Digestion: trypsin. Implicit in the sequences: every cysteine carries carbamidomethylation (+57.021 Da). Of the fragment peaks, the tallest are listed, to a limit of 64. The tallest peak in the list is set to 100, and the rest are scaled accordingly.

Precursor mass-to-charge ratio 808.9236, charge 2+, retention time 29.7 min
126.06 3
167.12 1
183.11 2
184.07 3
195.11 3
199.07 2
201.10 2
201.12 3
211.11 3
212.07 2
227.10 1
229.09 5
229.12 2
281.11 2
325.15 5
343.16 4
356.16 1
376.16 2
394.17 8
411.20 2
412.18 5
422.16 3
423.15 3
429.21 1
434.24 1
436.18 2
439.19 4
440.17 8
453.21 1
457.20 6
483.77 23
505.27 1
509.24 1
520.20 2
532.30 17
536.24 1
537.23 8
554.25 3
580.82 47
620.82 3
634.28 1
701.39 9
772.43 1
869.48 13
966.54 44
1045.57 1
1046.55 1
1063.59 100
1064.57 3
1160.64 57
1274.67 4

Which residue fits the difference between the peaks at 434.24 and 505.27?
The gap amounts to 71.03; the matching residue is alanine (A) at residue mass 71.04.

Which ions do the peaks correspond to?
167.12  internal PP-28
195.11  internal PP
201.10  internal NN-28
201.12  a2
211.11  b2-18
229.09  internal NN
229.12  b2
325.15  b3-18
343.16  b3
429.21  a4
434.24  y4
439.19  b4-18
440.17  b4-17
457.20  b4
483.77  y10^2
505.27  y5
532.30  y11^2
536.24  b5-18
537.23  b5-17
554.25  b5
580.82  y12^2
634.28  b6-17
701.39  y7
772.43  y8
869.48  y9
966.54  y10
1045.57  y11-18
1046.55  y11-17
1063.59  y11
1160.64  y12

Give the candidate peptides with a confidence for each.
EVNNPPPPAPVATGTR - 99%

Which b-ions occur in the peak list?
b2, b3, b4 and b5.